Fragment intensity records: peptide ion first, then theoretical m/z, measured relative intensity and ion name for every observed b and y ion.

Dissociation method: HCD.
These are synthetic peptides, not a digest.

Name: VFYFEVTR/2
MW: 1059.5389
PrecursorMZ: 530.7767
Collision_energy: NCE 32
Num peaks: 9
175.12 9 y1
247.14 20 b2
276.17 3 y2
375.24 9 y3
410.21 2 b3
504.28 21 y4
651.35 48 y5
814.41 100 y6
961.48 20 y7

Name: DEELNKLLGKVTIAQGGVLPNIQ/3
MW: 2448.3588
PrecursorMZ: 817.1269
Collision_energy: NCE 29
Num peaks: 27
147.08 100 y1
245.08 5 b2
260.16 43 y2
374.12 12 b3
374.20 4 y3
471.26 80 y4
487.20 8 b4
584.34 12 y5
601.25 7 b5
670.87 4 b12^2
727.42 6 b13^2
729.34 7 b6
740.43 4 y7
826.96 9 b15^2
842.43 19 b7
855.48 5 b16^2
883.99 26 b17^2
933.52 61 b18^2
955.51 32 b8
990.06 70 b19^2
1012.53 6 b9
1095.61 70 b21^2
1140.63 7 b10
1152.15 18 b22^2
1239.69 7 b11
1453.83 6 b13
1524.86 6 b14

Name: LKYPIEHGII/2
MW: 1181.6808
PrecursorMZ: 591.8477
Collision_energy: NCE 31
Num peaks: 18
132.10 7 y1
242.19 74 b2
245.19 9 y2
389.73 4 y7^2
405.25 55 b3
439.27 23 y4
441.25 2 b7^2
469.76 27 b8^2
471.26 4 y8^2
526.30 13 b9^2
535.31 21 y9^2
568.31 13 y5
681.39 4 y6
778.45 95 y7
881.49 5 b7
938.51 9 b8
941.51 100 y8
1069.60 4 y9

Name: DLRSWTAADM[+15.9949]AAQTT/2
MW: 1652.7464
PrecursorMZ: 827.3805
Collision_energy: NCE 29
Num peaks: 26
120.07 24 y1
221.11 49 y2
229.12 3 b2
349.17 27 y3
385.22 18 b3
415.71 4 b7^2
420.21 3 y4
451.23 6 b8^2
472.25 10 b4
491.25 2 y5
508.74 52 b9^2
582.26 100 b10^2
617.78 50 b11^2
638.28 2 y6
653.30 16 b12^2
658.33 33 b5
717.33 3 b13^2
759.38 51 b6
767.85 21 b14^2
830.42 59 b7
901.45 72 b8
1016.48 90 b9
1163.52 36 b10
1234.55 49 b11
1305.59 94 b12
1433.65 33 b13

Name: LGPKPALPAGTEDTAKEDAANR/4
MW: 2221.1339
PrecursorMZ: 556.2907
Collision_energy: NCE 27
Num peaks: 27
171.11 1 b2
175.12 2 y1
339.22 2 b7^2
360.20 1 y3
387.75 5 b8^2
396.26 1 b4
402.20 2 y7^2
423.27 2 b9^2
431.24 3 y4
437.72 1 y8^2
488.25 5 y9^2
515.91 100 y15^3
545.76 4 y10^2
546.26 5 y5
564.35 25 b6
610.28 5 y11^2
660.80 4 y12^2
675.31 4 y6
677.43 62 b7
689.32 39 y13^2
703.69 2 y21^3
724.83 29 y14^2
773.36 39 y15^2
803.40 2 y7
845.52 1 b9
874.44 1 y8
913.95 2 y18^2

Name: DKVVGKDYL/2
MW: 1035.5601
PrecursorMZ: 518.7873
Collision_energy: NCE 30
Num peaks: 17
132.10 23 y1
244.13 75 b2
295.17 12 y2
343.20 66 b3
371.71 3 b7^2
410.19 2 y3
442.27 24 b4
453.24 15 b8^2
461.27 28 y8^2
499.29 14 b5
538.29 10 y4
595.31 66 y5
627.38 5 b6
694.38 100 y6
742.41 9 b7
793.45 68 y7
905.47 8 b8